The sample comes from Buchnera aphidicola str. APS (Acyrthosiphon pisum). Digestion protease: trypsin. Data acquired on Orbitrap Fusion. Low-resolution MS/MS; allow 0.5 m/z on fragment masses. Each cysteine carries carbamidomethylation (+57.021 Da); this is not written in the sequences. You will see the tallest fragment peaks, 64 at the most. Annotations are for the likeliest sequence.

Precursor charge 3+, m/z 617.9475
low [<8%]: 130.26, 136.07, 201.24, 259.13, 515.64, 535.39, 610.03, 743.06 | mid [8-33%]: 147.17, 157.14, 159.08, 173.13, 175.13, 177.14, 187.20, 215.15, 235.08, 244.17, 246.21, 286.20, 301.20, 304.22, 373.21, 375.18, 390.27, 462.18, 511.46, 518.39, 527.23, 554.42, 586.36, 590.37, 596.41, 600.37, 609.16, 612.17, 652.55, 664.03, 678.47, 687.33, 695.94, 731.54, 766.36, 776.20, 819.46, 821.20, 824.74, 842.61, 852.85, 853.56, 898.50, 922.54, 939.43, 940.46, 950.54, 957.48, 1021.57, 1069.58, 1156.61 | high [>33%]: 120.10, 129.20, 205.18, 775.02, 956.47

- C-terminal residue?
  Lysine (K)

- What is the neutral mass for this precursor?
  1850.821 Da, where the mass equals 3 times (m/z − 1.00728).

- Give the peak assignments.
  120.10: immonium F | 129.20: y1-H2O | 147.17: y1 | 177.14: a2 | 205.18: b2 | 259.13: y2-NH3 | 286.20: b3-H2O | 304.22: b3 | 373.21: b4-H2O or y3-NH3 | 390.27: y3 | 462.18: b5 | 527.23: y4 | 535.39: y9++ | 612.17: parent-H2O+++ | 652.55: y11++ | 695.94: y12++ | 731.54: y13++ | 775.02: y14++ | 824.74: y15++ | 852.85: y16++ | 853.56: b16++ | 939.43: y8-NH3 | 940.46: y8-NH3 isotope | 956.47: y8 | 957.48: y8 isotope | 1069.58: y9 | 1156.61: y10

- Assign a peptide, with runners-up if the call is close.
  1. FGVSASM(ox)SINSNNHNEK [high, 99%]